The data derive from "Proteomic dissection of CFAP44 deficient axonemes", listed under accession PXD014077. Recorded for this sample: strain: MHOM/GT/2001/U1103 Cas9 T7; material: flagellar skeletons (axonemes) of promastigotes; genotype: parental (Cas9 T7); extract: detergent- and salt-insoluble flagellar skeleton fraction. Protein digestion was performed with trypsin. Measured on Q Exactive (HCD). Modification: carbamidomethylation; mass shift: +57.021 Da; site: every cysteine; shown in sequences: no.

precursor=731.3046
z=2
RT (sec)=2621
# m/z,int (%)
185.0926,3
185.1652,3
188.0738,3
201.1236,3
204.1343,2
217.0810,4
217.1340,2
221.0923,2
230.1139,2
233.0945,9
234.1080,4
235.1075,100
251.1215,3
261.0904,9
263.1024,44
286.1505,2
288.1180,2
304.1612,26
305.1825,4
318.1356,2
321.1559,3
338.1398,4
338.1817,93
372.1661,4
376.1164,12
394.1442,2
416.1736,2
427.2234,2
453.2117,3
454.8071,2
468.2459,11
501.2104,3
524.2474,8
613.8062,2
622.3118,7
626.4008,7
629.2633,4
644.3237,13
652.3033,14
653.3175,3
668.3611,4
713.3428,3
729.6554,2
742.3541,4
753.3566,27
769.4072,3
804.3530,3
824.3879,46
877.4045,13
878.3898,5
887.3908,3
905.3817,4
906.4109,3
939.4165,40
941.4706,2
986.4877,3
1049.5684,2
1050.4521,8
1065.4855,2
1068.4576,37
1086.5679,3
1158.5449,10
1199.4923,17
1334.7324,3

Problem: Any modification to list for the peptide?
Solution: Nope.

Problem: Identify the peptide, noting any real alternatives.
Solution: DFMEDATQADYR
Certainty: 0.99

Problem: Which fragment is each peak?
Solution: {"internal TQ": 230.1139, "internal ME-CO": 233.0945, "a2+": 235.1075, "internal ME": 261.0904, "b2+": 263.1024, "internal DAT": 288.1180, "y2-NH3+": 321.1559, "y2+": 338.1817, "internal MED": 376.1164, "b3+": 394.1442, "y3+": 453.2117, "y4+": 524.2474, "y5+": 652.3033, "y6+": 753.3566, "y7+": 824.3879, "y8+": 939.4165, "y9-H2O+": 1050.4521, "y9+": 1068.4576, "y10+": 1199.4923}
Looks chimeric with: VLRCDCTWDDTTSLYGTK/3 at m/z 731.00, with y3+ 305.1825, y4+ 468.2459, y6+ 668.3611, y7+ 769.4072, b6+ 804.3530